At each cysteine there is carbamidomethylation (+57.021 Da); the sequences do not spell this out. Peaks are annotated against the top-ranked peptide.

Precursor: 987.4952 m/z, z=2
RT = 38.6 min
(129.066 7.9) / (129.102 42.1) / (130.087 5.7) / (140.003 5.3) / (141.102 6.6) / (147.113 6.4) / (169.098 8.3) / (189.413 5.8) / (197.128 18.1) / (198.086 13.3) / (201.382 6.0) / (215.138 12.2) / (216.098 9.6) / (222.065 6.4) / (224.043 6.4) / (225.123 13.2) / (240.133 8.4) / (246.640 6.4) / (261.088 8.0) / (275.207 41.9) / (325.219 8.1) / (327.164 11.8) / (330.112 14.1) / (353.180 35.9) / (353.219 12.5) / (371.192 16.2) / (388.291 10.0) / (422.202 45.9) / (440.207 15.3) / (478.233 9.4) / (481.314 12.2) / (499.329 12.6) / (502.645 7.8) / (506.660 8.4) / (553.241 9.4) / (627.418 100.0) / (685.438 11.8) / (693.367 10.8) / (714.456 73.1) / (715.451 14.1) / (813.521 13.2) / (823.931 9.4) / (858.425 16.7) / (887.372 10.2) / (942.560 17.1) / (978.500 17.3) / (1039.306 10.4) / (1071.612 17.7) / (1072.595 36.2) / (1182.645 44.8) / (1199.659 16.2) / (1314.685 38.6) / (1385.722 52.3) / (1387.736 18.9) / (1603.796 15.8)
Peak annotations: [(147.11, "y1 +K"), (275.21, "y2 +K"), (388.29, "y3 +I"), (627.42, "y6 +PAA"), (714.46, "y7 +S"), (813.52, "y8 +V"), (942.56, "y9 +Q[+0.9840]"), (1071.61, "y10 +E"), (1199.66, "y11 +Q"), (1314.69, "y12 +D"), (1385.72, "y13 +A"), (693.37, "y13++"), (1603.80, "y15 +SM"), (371.19, "b3 +ELQ"), (129.10, "y1-H2O"), (130.09, "y1-NH3"), (225.12, "b2-H2O"), (353.18, "b3-H2O"), (215.14, "a2"), (141.10, "int PA-CO"), (169.10, "int PA"), (198.09, "int QS-H2O"), (216.10, "int QS"), (240.13, "int PAA"), (327.16, "int SPAA"), (353.22, "int PAAI"), (481.31, "int PAAIK")]
Putative IDs:
  ELQSMADQEQ[+0.9840]VSPAAIKK - confident, 99%
Molecular formula: C83H140N22O31S; Mass error: -0.9 ppm; Matched intensity: 61%; Protein match: Pyrroline-5-carboxylate reductase 1, mitochondrial (PYCR1, P32322); Order not shown by the fragments: E1-Q3, S4-M5, P13-A15

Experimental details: Biological source: Homo sapiens. Protease for the digest: trypsin. The experiment used HCD for fragmentation.